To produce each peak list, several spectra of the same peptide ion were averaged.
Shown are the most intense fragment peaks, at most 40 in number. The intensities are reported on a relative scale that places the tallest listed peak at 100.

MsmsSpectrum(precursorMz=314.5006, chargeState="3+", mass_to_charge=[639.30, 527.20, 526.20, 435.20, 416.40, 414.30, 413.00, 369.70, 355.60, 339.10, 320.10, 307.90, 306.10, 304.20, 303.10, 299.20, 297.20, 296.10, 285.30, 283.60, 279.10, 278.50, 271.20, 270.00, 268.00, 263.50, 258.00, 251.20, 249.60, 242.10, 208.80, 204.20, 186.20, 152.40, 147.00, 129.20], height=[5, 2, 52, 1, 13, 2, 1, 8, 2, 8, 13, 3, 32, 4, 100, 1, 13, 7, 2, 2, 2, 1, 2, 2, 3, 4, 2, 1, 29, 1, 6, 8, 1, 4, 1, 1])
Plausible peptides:
1. DHC(+57.02)IIVGK	confident, 99%
Mods: carbamidomethylation on C3; Bonds covered: 3 of 7; Taxon: Schizosaccharomyces pombe; Order not shown by the fragments: D1-I4, G7-K8
Ion assignments:
* 303.10 = y3
* 526.20 = b4
* 416.40 = y4
* 320.10 = b5 2+
* 369.70 = b6 2+
* 204.20 = y2
* 208.80 = y4 2+
* 639.30 = b5
* 527.20 = b4 isotope

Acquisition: Source organism: Schizosaccharomyces pombe. Tandem mass spectra were obtained by CID. Fragment masses are of low resolution, good to about 0.5 m/z.